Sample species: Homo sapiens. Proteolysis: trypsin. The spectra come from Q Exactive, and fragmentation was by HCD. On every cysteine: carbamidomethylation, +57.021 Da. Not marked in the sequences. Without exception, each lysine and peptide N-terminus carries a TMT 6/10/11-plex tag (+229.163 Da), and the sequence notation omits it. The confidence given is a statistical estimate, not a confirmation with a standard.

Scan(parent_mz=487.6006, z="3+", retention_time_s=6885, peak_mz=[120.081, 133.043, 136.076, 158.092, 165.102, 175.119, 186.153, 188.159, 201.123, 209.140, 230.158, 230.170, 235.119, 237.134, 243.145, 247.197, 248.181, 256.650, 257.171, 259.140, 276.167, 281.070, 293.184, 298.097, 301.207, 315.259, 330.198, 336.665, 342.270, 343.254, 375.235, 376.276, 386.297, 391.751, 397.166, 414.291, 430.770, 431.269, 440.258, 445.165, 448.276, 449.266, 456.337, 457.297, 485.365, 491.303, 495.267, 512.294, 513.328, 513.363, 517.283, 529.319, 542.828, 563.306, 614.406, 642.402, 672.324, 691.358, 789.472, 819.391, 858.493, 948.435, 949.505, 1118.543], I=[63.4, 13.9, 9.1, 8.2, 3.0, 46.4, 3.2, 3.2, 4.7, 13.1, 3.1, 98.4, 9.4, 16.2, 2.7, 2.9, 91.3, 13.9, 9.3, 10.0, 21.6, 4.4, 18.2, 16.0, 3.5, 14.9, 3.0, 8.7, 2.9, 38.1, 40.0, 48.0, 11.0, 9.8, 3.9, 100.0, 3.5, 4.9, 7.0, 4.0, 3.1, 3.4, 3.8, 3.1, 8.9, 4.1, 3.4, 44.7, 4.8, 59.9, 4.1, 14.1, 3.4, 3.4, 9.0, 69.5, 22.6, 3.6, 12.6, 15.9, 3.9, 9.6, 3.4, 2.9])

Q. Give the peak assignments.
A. 414.291: b2; 230.170: cleaved tag; 642.402: b4; 120.081: imm F; 513.363: b3; 175.119: y1; 512.294: y4; 375.235: y3; 343.254: b1; 672.324: y5; 276.167: y2; 237.134: int. HV; 298.097: int. CH; 819.391: y6; 315.259: a1; 133.043: imm C(cam); 256.650: y4^2; 209.140: int. HV-28; 789.472: b5; 386.297: a2; 259.140: y2-17; 948.435: y7; 614.406: a4; 485.365: a3; 336.665: y5^2; 158.092: y1-17; 201.123: int. VT; 445.165: int. FCH; 397.166: int. CHV; 949.505: b6; 495.267: y4-17; 1118.543: y9

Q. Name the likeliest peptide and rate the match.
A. IAVEFCHVTR - 0.99

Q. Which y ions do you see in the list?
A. y1, y2, y3, y4, y5, y6, y7 and y9.